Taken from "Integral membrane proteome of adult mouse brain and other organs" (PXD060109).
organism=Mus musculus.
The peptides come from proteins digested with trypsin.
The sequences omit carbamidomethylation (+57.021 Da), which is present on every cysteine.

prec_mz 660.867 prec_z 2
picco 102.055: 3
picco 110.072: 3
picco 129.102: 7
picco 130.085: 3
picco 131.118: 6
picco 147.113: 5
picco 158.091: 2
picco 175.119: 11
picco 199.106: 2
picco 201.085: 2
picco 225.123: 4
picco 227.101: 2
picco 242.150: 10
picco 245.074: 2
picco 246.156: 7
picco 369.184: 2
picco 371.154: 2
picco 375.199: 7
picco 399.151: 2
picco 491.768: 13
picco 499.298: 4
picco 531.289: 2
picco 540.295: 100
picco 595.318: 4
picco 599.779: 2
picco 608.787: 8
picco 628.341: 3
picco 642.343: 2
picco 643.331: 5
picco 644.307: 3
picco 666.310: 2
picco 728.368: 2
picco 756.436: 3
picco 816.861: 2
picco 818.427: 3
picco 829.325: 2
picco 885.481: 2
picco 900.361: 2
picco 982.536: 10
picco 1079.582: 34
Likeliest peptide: IQPPEKEGGLPR
Assignment confidence: 99%
Molecular formula: C58H97N17O18
Theoretical neutral mass: 1319.7197 Da
Explained intensity: 72%
Bonds covered: 7 of 11
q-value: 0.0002
From protein: Plasma membrane calcium-transporting ATPase 4 (Atp2b4, Q6Q477)
Order taken from the database: I1-Q2, G8-P11
Peaks accounted for: {"y_1": 175.119, "y_5": 499.298, "y_6": 628.341, "y_7": 756.436, "y_8": 885.481, "y_9": 982.536, "y_9(2+)": 491.768, "y_10": 1079.582, "y_10(2+)": 540.295, "b_2": 242.150, "y_1-17": 158.091, "y_10-18(2+)": 531.289, "y_11-18(2+)": 595.318, "b_2-17": 225.123, "PE-28 internal": 199.106, "PE internal": 227.101, "E immonium": 102.055}